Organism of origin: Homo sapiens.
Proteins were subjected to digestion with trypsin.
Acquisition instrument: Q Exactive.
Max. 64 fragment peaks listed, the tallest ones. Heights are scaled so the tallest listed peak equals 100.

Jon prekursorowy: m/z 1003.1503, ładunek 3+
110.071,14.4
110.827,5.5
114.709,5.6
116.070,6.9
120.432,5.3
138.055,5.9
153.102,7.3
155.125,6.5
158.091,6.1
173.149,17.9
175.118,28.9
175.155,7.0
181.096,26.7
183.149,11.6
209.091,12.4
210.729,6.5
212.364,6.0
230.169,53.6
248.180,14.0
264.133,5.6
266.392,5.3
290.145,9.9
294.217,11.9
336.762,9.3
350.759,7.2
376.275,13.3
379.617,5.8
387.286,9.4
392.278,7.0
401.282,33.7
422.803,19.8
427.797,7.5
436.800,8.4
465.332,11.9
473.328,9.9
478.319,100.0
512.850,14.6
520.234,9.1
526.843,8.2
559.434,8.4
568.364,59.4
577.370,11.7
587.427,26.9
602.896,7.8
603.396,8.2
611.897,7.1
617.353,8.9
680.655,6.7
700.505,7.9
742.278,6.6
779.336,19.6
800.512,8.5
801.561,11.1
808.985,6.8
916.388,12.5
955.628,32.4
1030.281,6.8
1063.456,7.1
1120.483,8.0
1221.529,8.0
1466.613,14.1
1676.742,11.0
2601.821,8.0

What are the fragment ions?
y1 +R 175.118, y2 +D 290.145, y4 +TE 520.234, y6 +MQ 779.336, y7 +H 916.388, y8 +F 1063.456, y9 +G 1120.483, y10 +T 1221.529, y13 +GGM 1466.613, y15 +PL 1676.742, b1 +[TMT6plex]-K[TMT6plex] 587.427, b1^2+ 294.217, b2 +L 700.505, b2^2+ 350.759, b3 +T 801.561, b3^2+ 401.282, b4^2+ +A 436.800, y1-17 158.091, b3-18^2+ 392.278, b4-18^2+ 427.797, b5-98 955.628, b5-98^2+ 478.319, b6-98^2+ 526.843, b7-98^2+ 617.353, a1 559.434, H immonium 110.071, tag ion 230.169

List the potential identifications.
1. [TMT6plex]-K[TMT6plex]LTAT[Phospho]PT[Phospho]PLGGMTGFHMQTEDR [almost certain, 99%]

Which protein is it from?
Splicing factor 3B subunit 1 (SF3B1, O75533), residues 430 to 451.